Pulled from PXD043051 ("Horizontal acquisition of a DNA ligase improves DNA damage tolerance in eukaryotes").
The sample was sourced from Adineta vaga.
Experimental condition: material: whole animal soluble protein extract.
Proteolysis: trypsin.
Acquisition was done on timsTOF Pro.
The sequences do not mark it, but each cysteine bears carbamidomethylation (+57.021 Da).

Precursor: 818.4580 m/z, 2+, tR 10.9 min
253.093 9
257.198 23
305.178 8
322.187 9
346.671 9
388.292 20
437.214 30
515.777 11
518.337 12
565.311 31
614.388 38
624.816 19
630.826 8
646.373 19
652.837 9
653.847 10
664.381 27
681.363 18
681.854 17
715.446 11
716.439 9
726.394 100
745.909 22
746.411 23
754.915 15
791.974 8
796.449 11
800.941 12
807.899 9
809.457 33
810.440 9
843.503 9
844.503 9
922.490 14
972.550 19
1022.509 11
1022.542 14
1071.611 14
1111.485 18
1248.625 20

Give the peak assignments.
388.292 y3 +IKK
614.388 y5 +PE
715.446 y6 +T
843.503 y7 +Q
972.550 y8 +E
1071.611 y9 +V
726.394 y12(2+) +HDK
322.187 b3 +AIH
437.214 b4 +D
565.311 b5 +K
664.381 b6 +V
1022.542 b9 +EQT
1248.625 b11 +PE
624.816 b11(2+)
681.363 b12(2+) +I
257.198 y2-H2O
646.373 b6-H2O
809.457 p-H2O(2+)
253.093 int. HD
844.503 y7 13C

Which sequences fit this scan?
AIHDKVEQTPEIKK
Match confidence: firm

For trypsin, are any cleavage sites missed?
2, located after K5 and K13.

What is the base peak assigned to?
The ion y12(2+) accounts for m/z 726.394: the last 12 residues (HDKVEQTPEIKK), charge 2+.

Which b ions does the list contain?
b3, b4, b5, b6, b9, b11 and b12.